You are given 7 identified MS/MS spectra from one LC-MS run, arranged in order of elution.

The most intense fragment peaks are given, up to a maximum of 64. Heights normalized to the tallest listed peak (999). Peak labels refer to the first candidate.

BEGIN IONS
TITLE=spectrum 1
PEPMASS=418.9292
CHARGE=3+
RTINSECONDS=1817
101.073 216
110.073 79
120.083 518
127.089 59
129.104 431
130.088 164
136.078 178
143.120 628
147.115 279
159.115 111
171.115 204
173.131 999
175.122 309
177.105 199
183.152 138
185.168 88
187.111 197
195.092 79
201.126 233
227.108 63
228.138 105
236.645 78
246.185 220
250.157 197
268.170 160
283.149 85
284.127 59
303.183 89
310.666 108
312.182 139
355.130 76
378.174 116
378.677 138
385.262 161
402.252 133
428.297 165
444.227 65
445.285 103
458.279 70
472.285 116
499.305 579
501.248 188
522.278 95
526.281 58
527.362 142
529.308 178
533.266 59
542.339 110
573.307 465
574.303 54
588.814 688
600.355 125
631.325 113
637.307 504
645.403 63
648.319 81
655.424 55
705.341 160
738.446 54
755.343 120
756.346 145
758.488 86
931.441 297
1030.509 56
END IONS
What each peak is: y(1) 175.122 | y(2) 303.183 | y(3) 402.252 | y(4) 499.305 | y(4)++ 250.157 | y(5) 600.355 | b(4) 428.297 | b(5) 527.362 | b(6) 655.424 | Q immonium 101.073
Candidates:
  KVTVVQTPVQR - 0.90
Mods: none; Bond coverage: 7 of 10; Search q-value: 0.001; Precursor neutral mass: 1253.766 Da; Order not shown by the fragments: K1-V4

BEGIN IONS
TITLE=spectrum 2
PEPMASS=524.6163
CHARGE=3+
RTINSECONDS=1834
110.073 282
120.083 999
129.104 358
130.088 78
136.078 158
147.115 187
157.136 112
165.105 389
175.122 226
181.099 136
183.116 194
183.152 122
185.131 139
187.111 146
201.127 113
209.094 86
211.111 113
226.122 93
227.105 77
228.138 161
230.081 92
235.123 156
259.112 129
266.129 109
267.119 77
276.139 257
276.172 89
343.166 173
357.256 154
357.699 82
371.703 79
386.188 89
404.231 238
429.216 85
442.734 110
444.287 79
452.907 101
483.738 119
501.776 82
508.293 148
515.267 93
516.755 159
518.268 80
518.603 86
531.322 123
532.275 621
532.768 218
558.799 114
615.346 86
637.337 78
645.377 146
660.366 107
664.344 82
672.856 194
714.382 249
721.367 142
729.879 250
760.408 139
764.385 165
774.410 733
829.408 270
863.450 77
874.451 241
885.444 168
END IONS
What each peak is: y(1) 175.122 | y(2) 276.172 | y(3) 404.231 | y(5) 645.377 | y(6) 760.408 | y(7) 874.451 | y(8)++ 501.776 | y(9)++ 558.799 | y(10)++ 615.346 | y(11)++ 672.856 | y(12)++ 729.879 | b(2) 228.138 | b(3) 343.166 | y(4)-NH3 515.267 | y(6)-H2O++ 371.703 | y(7)-NH3++ 429.216 | y(11)-NH3++ 664.344 | y(12)-NH3++ 721.367 | b(2)-NH3 211.111
Candidates:
  LNDLNKNDLQQTR - 0.99
Mods: none; Bond coverage: 11 of 12; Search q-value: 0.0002; Precursor neutral mass: 1570.827 Da; Order not shown by the fragments: L9-Q10

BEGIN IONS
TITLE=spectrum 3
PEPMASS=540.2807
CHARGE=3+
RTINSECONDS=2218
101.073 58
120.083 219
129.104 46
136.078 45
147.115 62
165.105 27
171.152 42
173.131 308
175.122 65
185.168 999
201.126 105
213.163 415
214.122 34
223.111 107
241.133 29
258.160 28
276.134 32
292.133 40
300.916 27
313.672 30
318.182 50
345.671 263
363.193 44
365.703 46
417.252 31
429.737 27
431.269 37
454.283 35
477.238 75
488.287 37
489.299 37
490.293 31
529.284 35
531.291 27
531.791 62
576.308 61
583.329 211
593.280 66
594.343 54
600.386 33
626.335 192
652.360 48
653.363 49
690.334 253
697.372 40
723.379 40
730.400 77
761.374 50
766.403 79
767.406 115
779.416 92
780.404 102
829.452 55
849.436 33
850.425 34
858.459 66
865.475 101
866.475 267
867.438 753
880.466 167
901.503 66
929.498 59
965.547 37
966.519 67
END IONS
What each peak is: y(1) 175.122 | y(5) 593.280 | y(6) 690.334 | y(6)++ 345.671 | y(7) 761.374 | b(2) 258.160 | b(4) 454.283 | b(5) 583.329 | b(6) 730.400 | b(6)++ 365.703 | b(7) 858.459 | b(7)++ 429.737 | b(8) 929.498 | y(5)-CH4SO 529.284 | y(6)-CH4SO 626.335 | y(6)-CH4SO++ 313.672 | y(7)-CH4SO 697.372 | b(2)-NH3 241.133 | a(8) 901.503 | Q immonium 101.073 | F immonium 120.083
Candidates:
  TRPVEFQAPGVM(ox)DR - 0.99
Mods: oxidation on M12; Bond coverage: 8 of 13; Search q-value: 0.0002; Protein's organism: Brochothrix thermosphacta; Precursor neutral mass: 1617.820 Da; Order not shown by the fragments: T1-R2, P3-V4, G10-D13
Likely co-fragmented peptide: LVSGFVNSEK (2+, m/z 540.30): y(1) 147.115 | b(2) 213.163 | y(3) 363.193 | y(4) 477.238 | y(5) 576.308 | y(6) 723.379 | y(7) 780.404 | y(8) 867.438

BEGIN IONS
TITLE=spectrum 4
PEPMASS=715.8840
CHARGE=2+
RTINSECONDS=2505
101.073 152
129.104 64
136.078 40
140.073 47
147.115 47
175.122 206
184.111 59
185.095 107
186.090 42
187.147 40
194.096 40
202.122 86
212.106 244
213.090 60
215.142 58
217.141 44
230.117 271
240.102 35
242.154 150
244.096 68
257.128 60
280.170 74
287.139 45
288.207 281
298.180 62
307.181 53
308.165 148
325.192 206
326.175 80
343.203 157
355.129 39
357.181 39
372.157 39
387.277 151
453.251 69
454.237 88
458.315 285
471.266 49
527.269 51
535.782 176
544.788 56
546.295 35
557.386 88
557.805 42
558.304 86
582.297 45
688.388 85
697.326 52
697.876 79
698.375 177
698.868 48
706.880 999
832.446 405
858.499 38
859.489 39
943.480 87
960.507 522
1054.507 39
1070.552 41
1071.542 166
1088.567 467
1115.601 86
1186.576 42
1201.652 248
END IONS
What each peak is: y(1) 175.122 | y(2) 288.207 | y(3) 387.277 | y(4) 458.315 | y(5) 557.386 | y(7) 832.446 | y(8) 960.507 | y(9) 1088.567 | y(9)++ 544.788 | y(10) 1201.652 | b(2) 230.117 | b(3) 343.203 | b(4) 471.266 | y(8)-NH3 943.480 | y(9)-H2O 1070.552 | y(9)-NH3 1071.542 | y(9)-H2O++ 535.782 | b(2)-H2O 212.106 | b(2)-NH3 213.090 | b(3)-H2O 325.192 | b(3)-NH3 326.175 | b(4)-H2O 453.251 | b(4)-NH3 454.237 | b(5)-NH3 582.297 | b(6)-NH3 697.326 | a(1) 101.073 | a(2) 202.122 | precursor-H2O++ 706.880 | TI-CO internal 187.147 | TI internal 215.142 | IQ internal 242.154 | QD internal 244.096 | QQ internal 257.128 | QQD internal 372.157
Candidates:
  QTIQQDC(cam)VAVLR - 0.99
Mods: carbamidomethylation on C7; Bond coverage: 9 of 11; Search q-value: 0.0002; Precursor neutral mass: 1429.753 Da; Order not shown by the fragments: Q1-T2, D6-C7

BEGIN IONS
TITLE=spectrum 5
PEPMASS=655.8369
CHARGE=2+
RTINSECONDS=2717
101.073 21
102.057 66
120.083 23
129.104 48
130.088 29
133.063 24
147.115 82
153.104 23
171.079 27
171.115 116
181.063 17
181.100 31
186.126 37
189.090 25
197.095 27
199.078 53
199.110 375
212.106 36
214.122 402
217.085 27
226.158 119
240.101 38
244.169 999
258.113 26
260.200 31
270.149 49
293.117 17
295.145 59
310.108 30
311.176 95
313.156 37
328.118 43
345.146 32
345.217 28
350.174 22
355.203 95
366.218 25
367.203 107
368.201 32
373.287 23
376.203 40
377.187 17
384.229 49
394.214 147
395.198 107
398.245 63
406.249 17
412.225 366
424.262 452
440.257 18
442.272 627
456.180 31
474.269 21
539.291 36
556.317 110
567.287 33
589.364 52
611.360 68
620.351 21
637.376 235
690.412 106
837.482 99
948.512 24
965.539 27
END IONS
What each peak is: y(1) 147.115 | y(2) 260.200 | y(3) 373.287 | y(5) 589.364 | y(6) 690.412 | y(7) 837.482 | y(8) 965.539 | b(2) 217.085 | y(1)-H2O 129.104 | y(1)-NH3 130.088 | y(8)-NH3 948.512 | y(8)-H2O++ 474.269 | b(3)-H2O 328.118 | b(4)-H2O 456.180 | a(1) 102.057 | a(2) 189.090 | Q immonium 101.073 | F immonium 120.083
Candidates:
  ESEQFTSELIK - 0.90
Mods: none; Bond coverage: 8 of 10; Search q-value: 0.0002; Protein's organism: Brochothrix thermosphacta; Precursor neutral mass: 1309.659 Da; Order not shown by the fragments: E1-S2, S7-E8

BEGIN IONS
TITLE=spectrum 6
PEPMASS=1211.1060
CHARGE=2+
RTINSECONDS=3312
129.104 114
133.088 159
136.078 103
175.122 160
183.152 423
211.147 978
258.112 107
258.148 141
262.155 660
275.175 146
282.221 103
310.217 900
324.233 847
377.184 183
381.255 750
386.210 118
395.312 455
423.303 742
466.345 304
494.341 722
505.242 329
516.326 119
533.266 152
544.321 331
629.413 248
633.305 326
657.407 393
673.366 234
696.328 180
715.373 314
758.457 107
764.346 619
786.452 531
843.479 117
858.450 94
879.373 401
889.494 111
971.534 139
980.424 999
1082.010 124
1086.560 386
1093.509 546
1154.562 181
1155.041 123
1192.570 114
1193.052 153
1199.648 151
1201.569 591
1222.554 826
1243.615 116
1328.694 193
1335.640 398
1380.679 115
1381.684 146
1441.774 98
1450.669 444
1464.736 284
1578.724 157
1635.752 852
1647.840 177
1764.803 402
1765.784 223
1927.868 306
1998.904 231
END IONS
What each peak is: y(1) 175.122 | y(2) 262.155 | y(3) 377.184 | y(4) 505.242 | y(5) 633.305 | y(6) 764.346 | y(7) 879.373 | y(8) 980.424 | y(9) 1093.509 | y(10) 1222.554 | y(11) 1335.640 | y(12) 1450.669 | y(13) 1578.724 | y(14) 1635.752 | y(15) 1764.803 | y(16) 1927.868 | y(17) 1998.904 | y(20)++ 1154.562 | b(2) 211.147 | b(3) 324.233 | b(4) 423.303 | b(5) 494.341 | b(6) 657.407 | b(7) 786.452 | b(8) 843.479 | b(9) 971.534 | b(10) 1086.560 | b(11) 1199.648 | b(12) 1328.694 | b(13) 1441.774 | a(2) 183.152 | a(5) 466.345 | a(6) 629.413 | a(7) 758.457 | PLV internal 310.217 | PLVA internal 381.255 | PLVAY internal 544.321 | PLVAYE internal 673.366 | Y immonium 136.078
Candidates:
  LPLVAYEGQDIEITDMQQDSR - 0.99
Mods: none; Bond coverage: 20 of 20; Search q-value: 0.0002; Protein's organism: Brochothrix thermosphacta; Precursor neutral mass: 2420.197 Da; Order not shown by the fragments: none

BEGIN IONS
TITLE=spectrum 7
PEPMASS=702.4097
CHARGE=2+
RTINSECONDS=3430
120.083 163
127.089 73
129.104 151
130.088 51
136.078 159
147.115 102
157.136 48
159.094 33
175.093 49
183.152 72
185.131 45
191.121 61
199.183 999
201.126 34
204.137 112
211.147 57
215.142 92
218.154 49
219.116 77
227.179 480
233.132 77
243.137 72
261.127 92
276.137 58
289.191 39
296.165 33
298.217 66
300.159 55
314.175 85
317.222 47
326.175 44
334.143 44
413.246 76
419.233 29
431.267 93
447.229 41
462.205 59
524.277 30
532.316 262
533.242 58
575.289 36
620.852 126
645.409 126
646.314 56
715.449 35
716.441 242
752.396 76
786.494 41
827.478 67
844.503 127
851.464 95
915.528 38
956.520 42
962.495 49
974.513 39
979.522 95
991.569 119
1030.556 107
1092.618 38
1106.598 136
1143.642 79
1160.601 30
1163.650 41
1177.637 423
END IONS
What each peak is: y(1) 147.115 | y(2) 204.137 | y(3) 317.222 | y(4) 431.267 | y(5) 532.316 | y(7) 716.441 | y(8) 844.503 | y(9) 991.569 | y(10) 1106.598 | y(11) 1177.637 | b(2) 227.179 | b(3) 298.217 | b(4) 413.246 | y(1)-H2O 129.104 | y(1)-NH3 130.088 | y(8)-NH3 827.478 | y(11)-NH3 1160.601 | b(9)-NH3 956.520 | a(2) 199.183 | IA-CO internal 157.136 | IA internal 185.131 | IT internal 215.142 | FQ internal 276.137 | IAD internal 300.159 | ADF internal 334.143 | IADF internal 447.229 | ADFQ internal 462.205 | F immonium 120.083
Candidates:
  LIADFQAITNLGK - 0.99
Mods: none; Bond coverage: 10 of 12; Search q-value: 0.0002; Protein's organism: Brochothrix thermosphacta; Precursor neutral mass: 1402.805 Da; Order not shown by the fragments: A7-I8
Likely co-fragmented peptide: ELAIQVAEELYK (2+, m/z 703.39): b(2) 243.137 | b(3) 314.175 | y(6) 752.396 | y(7) 851.464 | y(8) 979.522 | y(10) 1163.650

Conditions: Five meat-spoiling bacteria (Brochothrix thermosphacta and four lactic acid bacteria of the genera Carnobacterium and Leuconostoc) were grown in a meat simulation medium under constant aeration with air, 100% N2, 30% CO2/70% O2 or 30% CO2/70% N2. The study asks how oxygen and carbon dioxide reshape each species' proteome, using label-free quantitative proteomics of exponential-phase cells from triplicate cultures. Sample conditions: material: bacterial cells; medium: meat simulation medium; time: exponential growth phase. Digestion: trypsin. Data were collected with HCD fragmentation on Q Exactive HF-X.